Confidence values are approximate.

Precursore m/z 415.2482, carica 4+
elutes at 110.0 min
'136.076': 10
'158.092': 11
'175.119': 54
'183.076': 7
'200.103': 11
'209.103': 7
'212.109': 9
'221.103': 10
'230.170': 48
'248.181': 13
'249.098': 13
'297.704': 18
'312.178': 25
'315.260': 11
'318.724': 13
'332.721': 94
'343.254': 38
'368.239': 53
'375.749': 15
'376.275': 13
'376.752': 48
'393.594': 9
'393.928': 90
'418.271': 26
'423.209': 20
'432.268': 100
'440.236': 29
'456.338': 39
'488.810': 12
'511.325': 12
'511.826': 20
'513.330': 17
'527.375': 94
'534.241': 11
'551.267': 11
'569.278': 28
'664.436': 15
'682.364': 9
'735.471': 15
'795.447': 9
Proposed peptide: [TMT6plex]-IIAHAQLLEQHR
P(correct): 99%
Molecular formula: C71[13C]4H125N22[15N]O19
Calculated mass: 1656.9627 Da
Precursor mass error: +0.6 ppm
Intensity explained: 68%
Bonds covered: 11 of 11
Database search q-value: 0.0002
From protein: Multifunctional protein CAD (CAD, P27708)
Precursor neutral mass: 1656.964 Da
Order not shown by the fragments: none
Labelled peaks: y1-NH3 = 158.092; y1 = 175.119; int(AQ) = 200.103; int(AH) = 209.103; y3-NH3++ = 212.109; whole tag = 230.170; y2 = 312.178; a1 = 315.260; b4++ = 332.721; b1 = 343.254; b5++ = 368.239; y3-NH3 = 423.209; b6++ = 432.268; y3 = 440.236; b2 = 456.338; b7++ = 488.810; b3 = 527.375; y4-H2O = 551.267; y4 = 569.278; b4 = 664.436; y5 = 682.364; b5 = 735.471; y6 = 795.447

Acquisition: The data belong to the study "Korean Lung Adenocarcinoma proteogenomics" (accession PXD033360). The biological source of the sample is Homo sapiens. The sample: material: lung tissue; clinical group: never-smoker lung adenocarcinoma without EGFR or ALK alteration; extract: tryptic peptides, high-pH reversed-phase fraction, global proteome; fraction: 13. The protein sample was treated with trypsin for digestion. Fragmentation was carried out by HCD, with Q Exactive as the instrument.